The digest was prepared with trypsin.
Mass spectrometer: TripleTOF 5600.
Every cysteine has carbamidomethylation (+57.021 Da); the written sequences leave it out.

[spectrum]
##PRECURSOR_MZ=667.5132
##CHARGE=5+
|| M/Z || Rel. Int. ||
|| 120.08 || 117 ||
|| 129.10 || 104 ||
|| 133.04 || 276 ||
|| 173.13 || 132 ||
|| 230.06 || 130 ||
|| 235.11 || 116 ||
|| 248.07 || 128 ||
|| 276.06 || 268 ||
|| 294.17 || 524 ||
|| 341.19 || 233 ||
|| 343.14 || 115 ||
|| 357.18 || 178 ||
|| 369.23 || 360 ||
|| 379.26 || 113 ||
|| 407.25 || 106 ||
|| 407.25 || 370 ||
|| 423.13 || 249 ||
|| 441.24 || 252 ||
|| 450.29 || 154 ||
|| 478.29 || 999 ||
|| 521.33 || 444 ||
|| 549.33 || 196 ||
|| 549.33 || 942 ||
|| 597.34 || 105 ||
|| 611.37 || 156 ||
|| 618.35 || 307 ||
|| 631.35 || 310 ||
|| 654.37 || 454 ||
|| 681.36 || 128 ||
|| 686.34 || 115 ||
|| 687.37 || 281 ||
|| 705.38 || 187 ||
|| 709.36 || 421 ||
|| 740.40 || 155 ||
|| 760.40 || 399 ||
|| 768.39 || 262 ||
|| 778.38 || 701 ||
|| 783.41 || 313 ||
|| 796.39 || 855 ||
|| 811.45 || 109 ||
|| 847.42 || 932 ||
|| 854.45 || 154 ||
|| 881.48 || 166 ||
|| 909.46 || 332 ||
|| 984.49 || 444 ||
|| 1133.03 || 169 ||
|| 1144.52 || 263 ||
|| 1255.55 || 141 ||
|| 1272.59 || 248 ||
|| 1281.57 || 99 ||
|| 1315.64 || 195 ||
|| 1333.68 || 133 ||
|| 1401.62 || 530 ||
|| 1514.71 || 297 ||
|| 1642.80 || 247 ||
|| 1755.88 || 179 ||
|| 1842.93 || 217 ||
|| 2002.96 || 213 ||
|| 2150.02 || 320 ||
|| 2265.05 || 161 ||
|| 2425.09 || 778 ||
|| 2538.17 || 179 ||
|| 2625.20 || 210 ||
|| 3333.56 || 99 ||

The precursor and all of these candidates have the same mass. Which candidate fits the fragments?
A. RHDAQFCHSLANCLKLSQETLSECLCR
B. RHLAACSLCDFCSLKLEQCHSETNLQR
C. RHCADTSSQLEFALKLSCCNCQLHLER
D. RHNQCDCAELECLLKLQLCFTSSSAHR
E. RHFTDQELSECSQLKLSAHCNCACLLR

Result: B, RHLAACSLCDFCSLKLEQCHSETNLQR. Ion matches (b and y): 1 for A, 26 for B, 4 for C, 1 for D and 2 for E.

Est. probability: 0.99
Peaks accounted for:
631.35,y(5)
760.40,y(6) +E
847.42,y(7) +S
984.49,y(8) +H
1144.52,y(9) +C
1272.59,y(10) +Q
1401.62,y(11) +E
1514.71,y(12) +L
1642.80,y(13) +K
1755.88,y(14) +L
1842.93,y(15) +S
2002.96,y(16) +C
2150.02,y(17) +F
2265.05,y(18) +D
1133.03,y(18)++
2425.09,y(19) +C
2538.17,y(20) +L
2625.20,y(21) +S
294.17,b(2) +RH
407.25,b(3) +L
478.29,b(4) +A
549.33,b(5) +A
709.36,b(6) +C
796.39,b(7) +S
909.46,b(8) +L
357.18,b(9)+++ +C
1255.55,y(10)-NH3
778.38,b(7)-H2O
379.26,a(3)
521.33,a(5)
681.36,a(6)
768.39,a(7)
881.48,a(8)
3333.56,p
230.06,internal CS-H2O
248.07,internal CS
276.06,internal CD
423.13,internal CDF
120.08,immonium F
133.04,immonium C(cam)